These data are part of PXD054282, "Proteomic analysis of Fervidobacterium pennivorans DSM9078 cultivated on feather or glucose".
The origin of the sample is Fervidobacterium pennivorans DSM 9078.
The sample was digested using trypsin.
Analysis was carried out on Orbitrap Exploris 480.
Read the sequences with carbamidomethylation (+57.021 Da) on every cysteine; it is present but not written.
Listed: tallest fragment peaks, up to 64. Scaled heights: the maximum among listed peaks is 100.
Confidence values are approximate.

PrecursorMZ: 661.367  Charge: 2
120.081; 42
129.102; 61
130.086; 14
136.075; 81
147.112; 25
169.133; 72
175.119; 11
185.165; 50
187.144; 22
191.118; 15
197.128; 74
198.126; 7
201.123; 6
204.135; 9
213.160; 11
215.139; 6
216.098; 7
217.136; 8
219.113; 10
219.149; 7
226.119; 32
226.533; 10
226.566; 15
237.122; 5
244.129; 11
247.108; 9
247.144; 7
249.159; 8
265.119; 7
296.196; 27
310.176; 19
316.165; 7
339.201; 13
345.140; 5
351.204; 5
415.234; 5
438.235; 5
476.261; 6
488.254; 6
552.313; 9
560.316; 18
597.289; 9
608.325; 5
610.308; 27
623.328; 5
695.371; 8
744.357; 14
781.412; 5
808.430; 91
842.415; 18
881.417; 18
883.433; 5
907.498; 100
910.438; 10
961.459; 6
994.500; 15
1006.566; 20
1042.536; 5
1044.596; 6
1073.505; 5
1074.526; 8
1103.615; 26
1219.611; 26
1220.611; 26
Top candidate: FAPVVFTSAINR
Estimated confidence: 99%
Modified residues: none
Elemental formula: C62H96N16O16
Monoisotopic mass: 1320.7190 Da
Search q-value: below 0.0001
Protein match: GTPase Der (der, H9UEJ0)
Position in protein: 359-370
Precursor neutral mass: 1320.719 Da
Specificity: one end was not made by the enzyme
Explained peaks: 907.498 (y(8)+), 808.430 (y(7)+), 120.081 (Imm-F), 296.196 (internal PVV), 1103.615 (y(10)+), 1006.566 (y(9)+), 560.316 (y(5)+), 191.118 (a(2)+), 175.119 (y(1)+), 219.113 (b(2)+), 552.313 (y(10)++), 316.165 (b(3)+), 415.234 (b(4)+)